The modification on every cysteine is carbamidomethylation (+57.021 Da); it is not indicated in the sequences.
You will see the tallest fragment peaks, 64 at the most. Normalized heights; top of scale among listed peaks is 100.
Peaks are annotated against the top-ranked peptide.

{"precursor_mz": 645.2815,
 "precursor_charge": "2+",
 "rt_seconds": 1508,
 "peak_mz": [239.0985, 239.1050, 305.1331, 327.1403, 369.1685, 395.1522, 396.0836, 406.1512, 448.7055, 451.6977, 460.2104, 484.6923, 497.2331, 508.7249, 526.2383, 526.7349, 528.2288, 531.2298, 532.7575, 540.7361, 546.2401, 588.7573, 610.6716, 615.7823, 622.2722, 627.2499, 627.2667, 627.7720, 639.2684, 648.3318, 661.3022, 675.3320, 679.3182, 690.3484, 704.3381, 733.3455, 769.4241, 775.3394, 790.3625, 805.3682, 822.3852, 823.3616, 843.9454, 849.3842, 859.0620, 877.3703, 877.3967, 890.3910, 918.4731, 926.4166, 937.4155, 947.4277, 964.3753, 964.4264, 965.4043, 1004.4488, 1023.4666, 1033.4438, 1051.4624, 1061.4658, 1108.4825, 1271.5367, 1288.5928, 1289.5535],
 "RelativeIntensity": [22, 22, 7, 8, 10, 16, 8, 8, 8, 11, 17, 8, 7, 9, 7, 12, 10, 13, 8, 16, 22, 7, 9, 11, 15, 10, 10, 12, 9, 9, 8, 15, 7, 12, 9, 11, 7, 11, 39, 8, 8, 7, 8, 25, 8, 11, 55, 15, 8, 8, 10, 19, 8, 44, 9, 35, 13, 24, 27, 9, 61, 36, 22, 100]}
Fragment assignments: no assignments
Candidate: unassigned

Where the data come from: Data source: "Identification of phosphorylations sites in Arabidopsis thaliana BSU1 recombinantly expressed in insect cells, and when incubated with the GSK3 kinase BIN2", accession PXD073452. The specimen is from Arabidopsis thaliana. Digestion: chymotrypsin.